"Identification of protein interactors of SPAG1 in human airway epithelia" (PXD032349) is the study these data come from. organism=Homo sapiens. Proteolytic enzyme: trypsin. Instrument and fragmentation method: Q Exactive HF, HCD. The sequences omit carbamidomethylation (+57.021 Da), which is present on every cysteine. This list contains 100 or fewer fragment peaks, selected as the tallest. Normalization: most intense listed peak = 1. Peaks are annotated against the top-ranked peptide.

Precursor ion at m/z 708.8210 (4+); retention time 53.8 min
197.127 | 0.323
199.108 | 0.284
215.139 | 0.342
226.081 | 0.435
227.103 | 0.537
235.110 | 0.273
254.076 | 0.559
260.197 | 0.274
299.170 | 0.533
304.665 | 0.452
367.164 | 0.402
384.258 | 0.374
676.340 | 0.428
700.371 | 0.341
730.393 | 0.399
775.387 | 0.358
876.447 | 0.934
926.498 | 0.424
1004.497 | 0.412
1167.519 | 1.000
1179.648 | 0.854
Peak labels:
| m/z | ion |
|---|---|
| 235.11 | a2 |
| 260.20 | y2 |
| 730.39 | y6 |
| 926.50 | y8 |
| 1179.65 | y11 |
Possible sequences:
* FDPETNSDDACTYHPGVPVFHDALK, toss-up, 60%
Precursor neutral mass: 2831.255 Da